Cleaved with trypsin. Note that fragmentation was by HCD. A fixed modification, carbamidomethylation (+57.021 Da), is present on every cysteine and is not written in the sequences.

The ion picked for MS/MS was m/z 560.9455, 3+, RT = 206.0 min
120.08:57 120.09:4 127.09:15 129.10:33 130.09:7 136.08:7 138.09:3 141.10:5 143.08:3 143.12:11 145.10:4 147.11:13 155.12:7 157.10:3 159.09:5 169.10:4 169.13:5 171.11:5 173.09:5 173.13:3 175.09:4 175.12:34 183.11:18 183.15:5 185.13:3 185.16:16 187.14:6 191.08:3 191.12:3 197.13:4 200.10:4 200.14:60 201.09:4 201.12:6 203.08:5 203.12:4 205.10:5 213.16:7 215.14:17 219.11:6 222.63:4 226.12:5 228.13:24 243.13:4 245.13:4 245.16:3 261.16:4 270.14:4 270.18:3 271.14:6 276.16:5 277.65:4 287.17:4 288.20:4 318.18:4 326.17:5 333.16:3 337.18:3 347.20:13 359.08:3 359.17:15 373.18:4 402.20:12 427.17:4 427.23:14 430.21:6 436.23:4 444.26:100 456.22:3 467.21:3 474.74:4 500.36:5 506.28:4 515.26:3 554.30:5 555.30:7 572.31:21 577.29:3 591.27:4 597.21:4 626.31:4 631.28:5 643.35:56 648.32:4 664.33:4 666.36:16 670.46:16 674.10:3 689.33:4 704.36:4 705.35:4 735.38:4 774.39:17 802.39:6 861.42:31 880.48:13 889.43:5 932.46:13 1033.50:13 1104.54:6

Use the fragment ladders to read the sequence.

At charge 3+, a precursor m/z of 560.9455 gives a neutral mass of 1679.815 Da.

y ions, from the C-terminus, starting at water plus a proton (19.018):
y1 175.12: +156.10 = R
y2 276.16: +101.04 = T
y3 347.20: +71.04 = A
y4 444.26: +97.06 = P
y5 572.31: +128.05 = Q
y6 643.35: +71.04 = A
y7 774.39: +131.04 = M
y8 861.42: +87.03 = S
y9 932.46: +71.04 = A
y10 1033.50: +101.04 = T
y11 1104.54: +71.04 = A
From the last y ion to the whole peptide (MH+): 576.28 = unidentified residues

b ladder, read from the N-terminal end, beginning with a proton (1.007):
b2 228.13: +227.12 = a gap, perhaps A + R, or L/I + N, or Q + V
b3 359.17: +131.04 = M
b4 430.21: +71.04 = A
b6 648.32: +218.11 = a gap, perhaps A + F

Joining the ladders at b 430.21 and y 1104.54: 147.08 = F

Result: [gap 227.12]MAFATASMAQPATR, incomplete where a mass is shown.

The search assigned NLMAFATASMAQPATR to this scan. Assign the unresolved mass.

Gap 227.12 -> NL (227.127)
The peptide's calculated mass is 1679.812 Da.

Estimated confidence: very high
Peak labels: 444.26 = y4, 200.14 = a2, 120.08 = imm. F, 643.35 = y6, 175.12 = y1, 861.42 = y8, 228.13 = b2, 572.31 = y5, 774.39 = y7, 359.17 = b3, 427.23 = y4-NH3, 1033.50 = y10, 932.46 = y9, 347.20 = y3, 1104.54 = y11, 802.39 = b8-H2O, 219.11 = internal AF, 430.21 = b4, 203.08 = internal MA, 173.09 = internal AT, 141.10 = internal PA-CO, 226.12 = internal QP, 554.30 = y5-H2O, 276.16 = y2, 175.09 = internal MA-CO, 145.10 = internal AT-CO, 626.31 = y12^2, 200.10 = internal AQ, 169.10 = internal PA, 648.32 = b6, 222.63 = y4^2, 277.65 = y5-H2O^2, 270.14 = internal PAT, 191.12 = internal AF-CO